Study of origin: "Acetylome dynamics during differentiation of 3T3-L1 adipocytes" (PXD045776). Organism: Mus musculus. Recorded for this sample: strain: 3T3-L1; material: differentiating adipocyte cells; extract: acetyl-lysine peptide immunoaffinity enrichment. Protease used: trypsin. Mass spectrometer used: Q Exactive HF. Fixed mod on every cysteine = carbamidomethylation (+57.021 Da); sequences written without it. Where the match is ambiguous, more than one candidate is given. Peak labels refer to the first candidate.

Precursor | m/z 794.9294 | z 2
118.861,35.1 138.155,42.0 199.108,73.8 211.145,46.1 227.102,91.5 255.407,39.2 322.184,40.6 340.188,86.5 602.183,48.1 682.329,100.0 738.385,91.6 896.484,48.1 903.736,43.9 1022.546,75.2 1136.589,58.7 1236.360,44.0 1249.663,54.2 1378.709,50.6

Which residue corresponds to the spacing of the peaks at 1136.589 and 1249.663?
Difference 113.074, in line with leucine or isoleucine (L/I) (residue mass 113.084).

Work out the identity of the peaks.
322.184 is y2 +FR, 682.329 is y6, 1022.546 is y9 +GK(ac)L, 1136.589 is y10 +N, 1249.663 is y11 +L, 1378.709 is y12 +E, 738.385 is y13^2+ +P, 211.145 is b2 +IP, 340.188 is b3 +E, 199.108 is int PE-CO, 227.102 is int PE

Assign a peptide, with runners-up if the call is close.
IPELNGK(ac)LTGMAFR
Reliability: 99%
Alternatives: nothing close

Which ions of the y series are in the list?
y2, y6, y9, y10, y11, y12 and y13.

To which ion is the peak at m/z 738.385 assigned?
The identity of the m/z 738.385 peak is y13^2+: the last 13 residues (PELNGKLTGMAFR), charge 2+.

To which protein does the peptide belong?
Glyceraldehyde-3-phosphate dehydrogenase (Gapdh, P16858), residues 219 to 232; the same sequence is also encoded elsewhere (other genes: 3).

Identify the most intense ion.
You are looking at y6 at m/z 682.329, which corresponds to the last 6 residues (TGMAFR), charge 1+.